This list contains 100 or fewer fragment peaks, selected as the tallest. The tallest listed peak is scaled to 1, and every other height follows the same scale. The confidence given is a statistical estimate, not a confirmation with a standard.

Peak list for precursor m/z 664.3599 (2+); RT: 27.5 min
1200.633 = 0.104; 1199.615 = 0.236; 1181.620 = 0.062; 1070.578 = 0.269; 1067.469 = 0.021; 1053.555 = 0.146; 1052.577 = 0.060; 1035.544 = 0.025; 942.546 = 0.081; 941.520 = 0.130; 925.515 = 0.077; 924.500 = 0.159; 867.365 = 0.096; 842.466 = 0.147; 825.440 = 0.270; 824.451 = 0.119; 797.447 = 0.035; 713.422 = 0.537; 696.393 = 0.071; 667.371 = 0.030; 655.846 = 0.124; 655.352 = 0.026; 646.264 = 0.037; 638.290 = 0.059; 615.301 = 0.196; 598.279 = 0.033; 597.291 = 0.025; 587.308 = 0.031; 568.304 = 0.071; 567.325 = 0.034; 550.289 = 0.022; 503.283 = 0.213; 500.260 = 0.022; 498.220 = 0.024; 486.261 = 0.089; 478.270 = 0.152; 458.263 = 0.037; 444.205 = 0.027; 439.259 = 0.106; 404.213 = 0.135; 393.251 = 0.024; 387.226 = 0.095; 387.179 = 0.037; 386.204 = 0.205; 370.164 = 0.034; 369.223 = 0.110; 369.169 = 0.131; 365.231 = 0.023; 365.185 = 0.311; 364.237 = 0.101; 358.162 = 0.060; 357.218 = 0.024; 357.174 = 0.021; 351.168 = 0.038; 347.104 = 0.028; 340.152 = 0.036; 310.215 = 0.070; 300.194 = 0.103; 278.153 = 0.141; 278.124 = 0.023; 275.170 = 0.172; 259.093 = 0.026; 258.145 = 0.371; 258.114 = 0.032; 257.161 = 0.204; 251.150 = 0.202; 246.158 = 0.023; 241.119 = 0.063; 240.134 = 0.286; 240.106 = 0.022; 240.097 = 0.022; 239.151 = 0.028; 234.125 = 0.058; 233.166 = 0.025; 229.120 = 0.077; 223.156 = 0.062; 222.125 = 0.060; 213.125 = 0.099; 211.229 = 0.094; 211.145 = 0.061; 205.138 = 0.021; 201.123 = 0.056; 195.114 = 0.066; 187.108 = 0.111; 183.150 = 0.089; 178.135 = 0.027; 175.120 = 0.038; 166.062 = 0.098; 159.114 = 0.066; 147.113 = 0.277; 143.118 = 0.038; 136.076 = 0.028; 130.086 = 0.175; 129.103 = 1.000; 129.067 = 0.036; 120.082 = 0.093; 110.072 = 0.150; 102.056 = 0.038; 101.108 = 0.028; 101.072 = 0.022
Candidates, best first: {"KEEVEPIVEQK": "secure"}
Molecular formula: C58H98N14O21
Theoretical neutral mass: 1326.7031 Da
Error: +1.6 ppm
Share of listed intensity explained: 65%
Bond coverage: 9 of 10
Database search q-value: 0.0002
Protein's organism: Clostridioides difficile
Measured neutral mass: 1326.705 Da
Stretches of unproven order: P6-I7
Assigned peaks:
mz,ion
101.07,Q immonium
101.11,a1+
102.06,E immonium
129.10,y1-H2O+
130.09,y1-NH3+
147.11,y1+
183.15,internal PI-CO
201.12,internal EV-CO
211.15,internal PI
229.12,internal EV
240.13,b2-H2O+
241.12,b2-NH3+
257.16,y2-H2O+
258.15,b2+
259.09,internal EE
275.17,y2+
310.22,internal PIV
340.15,internal EEV-H2O
357.22,y6++
358.16,internal EEV
370.16,b3-NH3+
386.20,y3-H2O+
404.21,y3+
439.26,internal VEPI
458.26,a4+
486.26,b4+
503.28,y4+
587.31,a5+
597.29,b5-H2O+
598.28,b5-NH3+
615.30,b5+
655.35,precursor-H2O++
655.85,precursor-NH3++
696.39,y6-NH3+
713.42,y6+
797.45,a7+
824.45,y7-H2O+
825.44,b7+
842.47,y7+
924.50,b8+
941.52,y8+
1035.54,b9-H2O+
1052.58,y9-H2O+
1053.56,b9+
1070.58,y9+
1181.62,b10+
1199.62,y10+

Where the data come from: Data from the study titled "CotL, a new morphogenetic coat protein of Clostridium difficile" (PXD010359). Species sampled: Clostridioides difficile 630. The sample: strain: 630; material: spores; extract: total spore proteins, urea 8 M. enzyme=trypsin. Acquired on Q Exactive HF with HCD.